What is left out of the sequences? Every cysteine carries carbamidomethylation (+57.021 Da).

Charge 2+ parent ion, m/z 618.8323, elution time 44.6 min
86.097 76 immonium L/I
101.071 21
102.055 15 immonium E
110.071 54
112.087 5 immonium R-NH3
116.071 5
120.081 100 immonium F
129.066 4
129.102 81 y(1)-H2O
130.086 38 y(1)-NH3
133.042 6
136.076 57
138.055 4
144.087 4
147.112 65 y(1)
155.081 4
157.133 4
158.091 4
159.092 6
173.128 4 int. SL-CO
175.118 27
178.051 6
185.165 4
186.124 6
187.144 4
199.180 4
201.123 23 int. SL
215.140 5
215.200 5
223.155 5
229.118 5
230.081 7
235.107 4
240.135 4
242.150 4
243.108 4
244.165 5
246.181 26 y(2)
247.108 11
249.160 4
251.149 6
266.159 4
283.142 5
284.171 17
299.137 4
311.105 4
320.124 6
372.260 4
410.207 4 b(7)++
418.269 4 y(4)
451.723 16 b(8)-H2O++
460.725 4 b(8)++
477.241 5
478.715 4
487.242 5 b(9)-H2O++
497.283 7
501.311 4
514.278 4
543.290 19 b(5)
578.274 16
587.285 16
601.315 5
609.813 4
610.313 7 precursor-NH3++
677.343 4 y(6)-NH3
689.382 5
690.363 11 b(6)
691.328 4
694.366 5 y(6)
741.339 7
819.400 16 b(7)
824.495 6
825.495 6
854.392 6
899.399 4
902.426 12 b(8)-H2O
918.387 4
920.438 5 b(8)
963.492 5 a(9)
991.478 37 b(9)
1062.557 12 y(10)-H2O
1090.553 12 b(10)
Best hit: RSLADFETAVK
P(correct): 0.99
Theoretical neutral mass: 1235.6510 Da | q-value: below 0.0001 | Source protein: PCI domain-containing protein (A0A7M6UV03) | Protein positions: 298-308 | Protein's organism: Nasonia vitripennis | Precursor neutral mass: 1235.650 Da

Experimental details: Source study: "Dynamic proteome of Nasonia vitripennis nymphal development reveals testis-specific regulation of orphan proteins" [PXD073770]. Species: Nasonia vitripennis. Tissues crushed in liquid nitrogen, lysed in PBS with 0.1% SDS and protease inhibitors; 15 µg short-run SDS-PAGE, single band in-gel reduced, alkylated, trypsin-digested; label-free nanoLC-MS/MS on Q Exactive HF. Digest: trypsin. What were the spectra measured on? Q Exactive HF.